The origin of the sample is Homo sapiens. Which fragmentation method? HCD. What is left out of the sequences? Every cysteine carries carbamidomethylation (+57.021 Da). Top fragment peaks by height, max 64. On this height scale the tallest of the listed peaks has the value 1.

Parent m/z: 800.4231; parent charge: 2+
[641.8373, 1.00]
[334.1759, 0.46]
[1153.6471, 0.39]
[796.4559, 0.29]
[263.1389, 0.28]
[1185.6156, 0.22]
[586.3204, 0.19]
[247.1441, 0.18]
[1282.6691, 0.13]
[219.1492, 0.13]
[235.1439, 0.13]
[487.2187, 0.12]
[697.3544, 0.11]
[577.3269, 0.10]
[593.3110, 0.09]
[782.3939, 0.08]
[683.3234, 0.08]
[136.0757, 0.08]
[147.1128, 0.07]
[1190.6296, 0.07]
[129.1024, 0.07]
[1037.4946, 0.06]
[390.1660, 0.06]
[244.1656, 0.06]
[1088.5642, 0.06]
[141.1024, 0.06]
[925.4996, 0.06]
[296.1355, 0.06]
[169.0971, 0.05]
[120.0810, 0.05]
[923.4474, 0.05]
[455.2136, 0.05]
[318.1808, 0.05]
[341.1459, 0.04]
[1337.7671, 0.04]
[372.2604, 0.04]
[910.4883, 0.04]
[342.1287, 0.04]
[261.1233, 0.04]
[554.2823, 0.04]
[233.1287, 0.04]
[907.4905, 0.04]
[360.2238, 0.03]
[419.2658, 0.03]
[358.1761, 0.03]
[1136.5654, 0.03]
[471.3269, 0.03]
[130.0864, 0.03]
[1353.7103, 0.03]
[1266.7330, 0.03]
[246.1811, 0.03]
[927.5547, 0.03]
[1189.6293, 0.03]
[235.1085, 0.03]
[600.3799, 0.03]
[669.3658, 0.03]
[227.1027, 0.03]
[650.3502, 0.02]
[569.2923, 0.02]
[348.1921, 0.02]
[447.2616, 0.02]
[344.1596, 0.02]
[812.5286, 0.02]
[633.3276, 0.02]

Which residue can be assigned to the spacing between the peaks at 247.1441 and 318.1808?
Measured gap 71.0367 versus residue mass 71.0371: a match to alanine (A).

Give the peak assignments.
120.0810 [immonium F] | 129.1024 [y1-H2O] | 130.0864 [y1-NH3] | 136.0757 [immonium Y] | 141.1024 [int(AP-CO)] | 147.1128 [y1] | 169.0971 [int(AP)] | 219.1492 [a2] | 227.1027 [int(EP)] | 233.1287 [int(PY-CO)] | 246.1811 [y2] | 247.1441 [b2] | 261.1233 [int(PY)] | 318.1808 [b3] | 341.1459 [int(PEN)] | 358.1761 [int(PPY)] | 360.2238 [y3] | 390.1660 [int(PYE)] | 487.2187 [int(PPYE)] | 569.2923 [y5-NH3] | 586.3204 [y5] | 593.3110 [y10++] | 633.3276 [y11-NH3++] | 641.8373 [y11++] | 650.3502 [int(PLPENV)] | 697.3544 [int(PPYEPL)] | 796.4559 [y7] | 907.4905 [y8-H2O] | 925.4996 [y8] | 1088.5642 [y9] | 1185.6156 [y10] | 1282.6691 [y11] | 1353.7103 [y12]

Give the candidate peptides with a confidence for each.
VFAPPYEPLPENVK
Est. probability: 99%

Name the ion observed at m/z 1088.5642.
The ion y9 accounts for m/z 1088.5642: the last 9 residues (YEPLPENVK), charge 1+.

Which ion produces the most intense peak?
m/z 641.8373 is labelled y11++, which refers to the last 11 residues (PPYEPLPENVK), charge 2+.

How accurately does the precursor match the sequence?
The calculated m/z is 800.4245, so the error is -1.7 ppm.